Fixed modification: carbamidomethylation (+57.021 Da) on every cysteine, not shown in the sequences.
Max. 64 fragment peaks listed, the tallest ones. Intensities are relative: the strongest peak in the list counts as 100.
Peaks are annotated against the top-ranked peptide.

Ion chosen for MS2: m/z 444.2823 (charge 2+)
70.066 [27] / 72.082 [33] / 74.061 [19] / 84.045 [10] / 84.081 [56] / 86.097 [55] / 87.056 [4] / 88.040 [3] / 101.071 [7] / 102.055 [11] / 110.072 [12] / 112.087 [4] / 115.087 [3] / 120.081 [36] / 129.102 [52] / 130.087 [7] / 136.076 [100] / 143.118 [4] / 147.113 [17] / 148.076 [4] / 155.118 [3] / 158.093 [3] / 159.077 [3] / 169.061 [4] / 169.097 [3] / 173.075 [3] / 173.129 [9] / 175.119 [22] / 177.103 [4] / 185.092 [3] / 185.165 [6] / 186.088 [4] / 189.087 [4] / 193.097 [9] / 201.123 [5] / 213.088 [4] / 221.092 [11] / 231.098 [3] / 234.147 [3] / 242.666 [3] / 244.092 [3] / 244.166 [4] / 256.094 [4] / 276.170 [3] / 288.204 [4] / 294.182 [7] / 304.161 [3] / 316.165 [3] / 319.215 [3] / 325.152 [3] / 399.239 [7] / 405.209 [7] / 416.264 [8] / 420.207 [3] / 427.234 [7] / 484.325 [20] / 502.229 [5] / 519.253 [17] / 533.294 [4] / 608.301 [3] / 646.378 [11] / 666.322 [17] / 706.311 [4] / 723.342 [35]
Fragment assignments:
  147.113 y1 +K
  234.147 y2 +S
  420.207 y4 +EG
  533.294 y5 +I
  646.378 y6 +L
  129.102 y1-H2O
  130.087 y1-NH3
  84.045 immonium E-H2O
  84.081 immonium K-NH3
  86.097 immonium L/I
  102.055 immonium E
ID: IKLIEGSK
Assignment confidence: very likely, 90%
Could also be: none
Calculated monoisotopic mass: 886.5488 Da | Precursor error: +1.4 ppm | Intensity explained: 30% | Bond coverage: 5 of 7 | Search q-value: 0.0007 | Protein: Serine/arginine-rich splicing factor 5 (SRSF5, Q13243) | Taxon: Homo sapiens | Order not shown by the fragments: I1-K2, E5-G6

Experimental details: Material from Homo sapiens was analysed. The sample: material: anti-Flag immunoprecipitate from whole-cell lysate; extract: Flag affinity pull-down, SDS-PAGE gel bands. Digest: trypsin. Peptides were fragmented with HCD and the spectra were recorded on Q Exactive HF.